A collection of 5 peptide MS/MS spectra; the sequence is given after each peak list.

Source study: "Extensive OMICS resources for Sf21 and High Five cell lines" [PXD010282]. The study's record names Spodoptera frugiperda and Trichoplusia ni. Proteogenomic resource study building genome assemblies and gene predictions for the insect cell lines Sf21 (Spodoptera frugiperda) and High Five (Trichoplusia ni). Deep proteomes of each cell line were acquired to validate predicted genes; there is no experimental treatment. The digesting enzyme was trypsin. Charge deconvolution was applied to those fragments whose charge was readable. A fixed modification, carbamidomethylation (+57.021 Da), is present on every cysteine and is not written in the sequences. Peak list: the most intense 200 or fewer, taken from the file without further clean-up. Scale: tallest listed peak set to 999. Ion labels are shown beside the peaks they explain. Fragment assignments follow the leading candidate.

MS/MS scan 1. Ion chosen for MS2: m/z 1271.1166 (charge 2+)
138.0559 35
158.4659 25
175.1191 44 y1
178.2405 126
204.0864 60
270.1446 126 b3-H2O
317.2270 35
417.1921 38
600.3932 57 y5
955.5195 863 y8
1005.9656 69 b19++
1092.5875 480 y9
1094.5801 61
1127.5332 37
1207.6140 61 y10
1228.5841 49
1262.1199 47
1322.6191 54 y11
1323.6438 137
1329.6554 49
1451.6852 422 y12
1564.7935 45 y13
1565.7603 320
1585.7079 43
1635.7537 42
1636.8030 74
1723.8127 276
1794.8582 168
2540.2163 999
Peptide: ISSLESEASAIEDDHPEEAQLIR as its M+2 isotope
Estimated confidence: fairly high
Modified residues: none
Calculated mass: 2538.2086 Da
Share of listed intensity explained: 46%
From protein: Spectrin beta chain (LOC113495669, A0A7E5VQ84)
Order not shown by the fragments: I1-A10, P16-E18, Q20-I22

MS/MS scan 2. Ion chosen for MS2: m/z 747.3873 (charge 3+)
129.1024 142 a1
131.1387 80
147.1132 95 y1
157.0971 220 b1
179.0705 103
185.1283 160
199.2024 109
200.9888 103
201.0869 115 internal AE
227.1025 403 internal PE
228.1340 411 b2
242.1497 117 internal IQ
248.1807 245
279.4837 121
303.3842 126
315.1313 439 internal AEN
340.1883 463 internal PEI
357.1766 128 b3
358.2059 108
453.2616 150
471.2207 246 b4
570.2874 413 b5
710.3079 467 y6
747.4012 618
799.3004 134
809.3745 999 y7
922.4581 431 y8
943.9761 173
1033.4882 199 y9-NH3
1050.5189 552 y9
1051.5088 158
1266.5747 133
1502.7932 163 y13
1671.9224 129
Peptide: (carb)-LAENVPAPEIIQIVSEDTMK
Estimated confidence: fairly high
Modified residues: carbamylation on the N-terminus
Calculated mass: 2239.1406 Da
Precursor mass error: -0.2 ppm
Share of listed intensity explained: 69%
From protein: protein disulfide-isomerase (LOC113496778, A0A7E5VUT9)
Order not shown by the fragments: P6-A7, P8-I11, S15-M19

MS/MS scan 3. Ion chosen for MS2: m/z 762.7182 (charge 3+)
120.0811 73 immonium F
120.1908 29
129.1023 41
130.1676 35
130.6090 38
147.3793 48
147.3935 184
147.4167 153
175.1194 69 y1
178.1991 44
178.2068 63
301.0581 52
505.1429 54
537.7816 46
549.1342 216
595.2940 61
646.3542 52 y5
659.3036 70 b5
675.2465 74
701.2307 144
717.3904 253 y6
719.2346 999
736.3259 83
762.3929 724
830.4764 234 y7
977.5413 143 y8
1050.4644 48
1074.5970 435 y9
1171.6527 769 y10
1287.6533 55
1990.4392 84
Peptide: FLM(ox)HNPDKDPPFIAQETLR as its M+1 isotope
Estimated confidence: fairly high
Modified residues: oxidation on M3
Calculated mass: 2284.1310 Da
Share of listed intensity explained: 39%
From protein: Polymerase delta-interacting protein 2 isoform X1 (LOC113503042, A0A7E5WJX5)
Order not shown by the fragments: F1-N5, P6-D9, Q15-L18

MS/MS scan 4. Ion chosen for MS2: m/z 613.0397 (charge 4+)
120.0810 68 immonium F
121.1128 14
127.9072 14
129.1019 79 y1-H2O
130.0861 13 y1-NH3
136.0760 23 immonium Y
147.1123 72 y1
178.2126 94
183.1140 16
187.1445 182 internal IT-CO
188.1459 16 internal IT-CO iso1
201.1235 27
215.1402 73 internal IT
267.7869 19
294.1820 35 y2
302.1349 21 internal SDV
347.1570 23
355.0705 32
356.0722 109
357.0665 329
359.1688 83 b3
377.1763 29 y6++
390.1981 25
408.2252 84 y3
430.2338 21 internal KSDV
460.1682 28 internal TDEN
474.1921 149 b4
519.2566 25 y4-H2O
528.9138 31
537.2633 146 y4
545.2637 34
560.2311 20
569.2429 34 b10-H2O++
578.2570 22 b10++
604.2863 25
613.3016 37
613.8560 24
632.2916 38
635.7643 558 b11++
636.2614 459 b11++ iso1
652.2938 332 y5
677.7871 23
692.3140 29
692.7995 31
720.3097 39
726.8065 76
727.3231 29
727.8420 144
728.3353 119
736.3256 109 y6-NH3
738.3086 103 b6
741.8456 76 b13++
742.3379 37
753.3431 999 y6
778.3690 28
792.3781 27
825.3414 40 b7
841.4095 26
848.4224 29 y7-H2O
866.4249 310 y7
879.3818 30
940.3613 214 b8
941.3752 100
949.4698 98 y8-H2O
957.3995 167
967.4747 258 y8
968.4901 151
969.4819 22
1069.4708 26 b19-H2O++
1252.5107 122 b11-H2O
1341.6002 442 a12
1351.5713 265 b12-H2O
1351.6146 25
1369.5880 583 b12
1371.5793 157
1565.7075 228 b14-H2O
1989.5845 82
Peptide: RSN(deam)DYTSDKSDVITLTDENFK
Estimated confidence: high
Modified residues: deamidation on N3
Calculated mass: 2448.1292 Da
Precursor mass error: +0.2 ppm
Share of listed intensity explained: 74%
From protein: protein disulfide-isomerase (LOC113496778, A0A7E5VUT9)
Order not shown by the fragments: R1-N3, Y5-T6, K9-S10

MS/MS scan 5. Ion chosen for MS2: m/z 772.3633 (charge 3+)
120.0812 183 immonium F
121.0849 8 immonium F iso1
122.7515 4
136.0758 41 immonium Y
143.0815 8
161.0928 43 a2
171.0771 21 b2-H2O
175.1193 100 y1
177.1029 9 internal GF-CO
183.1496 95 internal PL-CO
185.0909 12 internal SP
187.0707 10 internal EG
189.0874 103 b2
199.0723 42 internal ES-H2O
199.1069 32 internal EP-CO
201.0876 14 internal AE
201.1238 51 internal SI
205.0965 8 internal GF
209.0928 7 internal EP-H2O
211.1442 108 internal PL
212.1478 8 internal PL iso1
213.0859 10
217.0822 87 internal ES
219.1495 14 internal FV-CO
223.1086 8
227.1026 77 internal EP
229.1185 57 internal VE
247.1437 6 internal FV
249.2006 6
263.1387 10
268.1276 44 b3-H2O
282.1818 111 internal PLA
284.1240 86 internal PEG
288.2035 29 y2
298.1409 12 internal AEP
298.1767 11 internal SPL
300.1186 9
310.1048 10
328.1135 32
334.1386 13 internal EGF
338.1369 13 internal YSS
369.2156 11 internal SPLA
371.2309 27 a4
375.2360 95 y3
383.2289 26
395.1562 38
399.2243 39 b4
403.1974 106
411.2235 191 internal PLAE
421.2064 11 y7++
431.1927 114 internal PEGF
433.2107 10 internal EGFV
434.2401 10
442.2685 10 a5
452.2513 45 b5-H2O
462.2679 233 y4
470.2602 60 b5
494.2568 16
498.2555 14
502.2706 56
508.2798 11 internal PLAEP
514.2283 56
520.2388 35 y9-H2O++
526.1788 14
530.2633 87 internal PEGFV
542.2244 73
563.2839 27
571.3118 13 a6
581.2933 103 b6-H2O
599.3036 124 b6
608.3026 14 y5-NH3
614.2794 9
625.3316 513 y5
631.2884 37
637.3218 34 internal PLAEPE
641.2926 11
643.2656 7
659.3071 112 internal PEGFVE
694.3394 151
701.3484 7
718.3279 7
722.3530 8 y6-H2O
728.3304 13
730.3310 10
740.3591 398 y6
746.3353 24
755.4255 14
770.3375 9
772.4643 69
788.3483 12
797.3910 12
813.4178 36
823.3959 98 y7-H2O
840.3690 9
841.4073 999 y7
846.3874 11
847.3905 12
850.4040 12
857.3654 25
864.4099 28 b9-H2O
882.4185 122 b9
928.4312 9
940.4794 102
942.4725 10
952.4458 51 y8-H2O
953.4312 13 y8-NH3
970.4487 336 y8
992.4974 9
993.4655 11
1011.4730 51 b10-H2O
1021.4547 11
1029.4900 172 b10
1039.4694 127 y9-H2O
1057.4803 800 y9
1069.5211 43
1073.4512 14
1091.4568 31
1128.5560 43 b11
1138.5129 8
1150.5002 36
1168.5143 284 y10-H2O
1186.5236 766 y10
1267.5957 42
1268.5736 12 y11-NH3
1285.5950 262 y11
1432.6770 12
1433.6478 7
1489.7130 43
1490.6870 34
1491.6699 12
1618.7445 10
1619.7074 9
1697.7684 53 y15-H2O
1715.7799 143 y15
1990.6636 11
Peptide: TSPLAEPEGFVESETDYSSIR as its M+1 isotope
Estimated confidence: high
Modified residues: none
Calculated mass: 2313.0649 Da
Share of listed intensity explained: 84%
From protein: GTP-binding protein 1 (LOC113504522, A0A7E5WPH0)
Order not shown by the fragments: T1-S2, P3-L4, P7-G9